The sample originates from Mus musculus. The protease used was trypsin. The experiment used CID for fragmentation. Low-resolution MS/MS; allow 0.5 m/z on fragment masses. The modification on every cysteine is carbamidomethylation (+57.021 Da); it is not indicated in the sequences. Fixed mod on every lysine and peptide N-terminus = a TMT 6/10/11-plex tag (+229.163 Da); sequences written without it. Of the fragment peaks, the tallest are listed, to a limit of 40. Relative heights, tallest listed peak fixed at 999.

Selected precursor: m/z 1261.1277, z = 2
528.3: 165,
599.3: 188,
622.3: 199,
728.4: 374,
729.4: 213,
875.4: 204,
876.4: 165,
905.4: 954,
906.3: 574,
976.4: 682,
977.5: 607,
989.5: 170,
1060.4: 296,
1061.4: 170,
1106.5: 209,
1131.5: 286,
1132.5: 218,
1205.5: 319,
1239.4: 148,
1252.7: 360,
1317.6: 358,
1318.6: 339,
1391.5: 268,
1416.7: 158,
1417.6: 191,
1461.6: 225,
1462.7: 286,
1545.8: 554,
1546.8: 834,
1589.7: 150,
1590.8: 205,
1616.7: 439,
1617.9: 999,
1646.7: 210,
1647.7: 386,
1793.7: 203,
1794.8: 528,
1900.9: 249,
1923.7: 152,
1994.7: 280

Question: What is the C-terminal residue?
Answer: R (arginine).

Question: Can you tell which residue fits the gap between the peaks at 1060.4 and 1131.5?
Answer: The step is 71.1; alanine (A) has residue mass 71.0 and matches it.

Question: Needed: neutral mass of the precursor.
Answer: Result 2520.241 Da; calc: (m/z − 1.00728) × 2.

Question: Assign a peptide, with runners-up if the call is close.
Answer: GLGAAEFGGAAGEVEAPGETFAQR, firm

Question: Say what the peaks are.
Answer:
528.3: b4
599.3: b5
622.3: y5
728.4: b6
729.4: b6 13C
875.4: b7
905.4: y8
906.3: y8 13C
976.4: y9
989.5: b9
1060.4: b10
1061.4: b10 13C
1131.5: b11
1132.5: b11 13C
1317.6: b13
1318.6: b13 13C
1416.7: b14
1461.6: y14
1545.8: b15
1589.7: y16
1616.7: b16
1646.7: y17
1793.7: y18

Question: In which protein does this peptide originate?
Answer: Polymerase (RNA) II (DNA directed) polypeptide M (Polr2m, A0A3B2WBC6), residues 51 to 74.

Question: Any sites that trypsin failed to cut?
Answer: Zero missed sites.